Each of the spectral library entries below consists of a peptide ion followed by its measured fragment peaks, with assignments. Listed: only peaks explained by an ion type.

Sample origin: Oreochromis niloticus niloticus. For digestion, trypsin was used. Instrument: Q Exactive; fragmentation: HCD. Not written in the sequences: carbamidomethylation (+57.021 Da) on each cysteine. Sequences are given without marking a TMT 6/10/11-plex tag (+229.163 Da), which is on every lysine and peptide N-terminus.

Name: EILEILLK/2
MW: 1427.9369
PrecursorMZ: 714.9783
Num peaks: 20
102.056 8 Imm-E
230.171 100 whole tag
243.134 8 int(LE)
331.218 27 a1
356.219 7 int(ILE)
359.214 72 b1
376.276 89 y1
444.303 17 a2
469.304 3 int(ILEI)
472.298 43 b2
489.361 37 y2
585.383 29 b3
602.446 30 y3
705.971 7 p-H2O++
827.508 34 b5
844.573 19 y5
940.593 29 b6
957.656 27 y6
1053.675 8 b7
1070.742 13 y7
Confidence in the match: 0.95

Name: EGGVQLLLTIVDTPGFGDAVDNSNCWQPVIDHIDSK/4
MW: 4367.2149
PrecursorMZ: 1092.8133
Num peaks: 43
101.071 11 Imm-Q
110.071 11 Imm-H
120.081 14 Imm-F
155.081 13 int(PG)
159.092 12 Imm-W
169.133 7 int(PV-CO)
187.144 12 int(LT-CO)
197.128 17 int(PV)
199.180 6 int(LL-CO)
215.139 16 int(LT)
217.082 15 int(DT)
227.175 5 int(LL)
230.170 21 whole tag
310.212 28 int(PVI)
328.223 6 int(LLT)
359.212 7 b1
376.276 18 y1
463.307 53 y2
473.255 11 b3
474.197 14 int(PGFGD)
545.234 8 int(PGFGDA)
572.323 23 b4
578.334 32 y3
626.858 16 y9++
691.420 17 y4
700.382 85 b5
785.468 6 a6
813.466 100 b6
828.477 31 y5
926.550 58 b7
943.503 23 y6
1021.504 6 y15++
1039.634 25 b8
1056.588 15 y7
1079.013 8 y16++
1122.671 31 b9-H2O
1140.680 20 b9
1235.751 9 b10-H2O
1252.708 62 y9
1392.155 6 y23-NH3++
1400.663 12 y23++
1467.864 6 b12
1568.901 6 b13
Confidence in the match: 0.99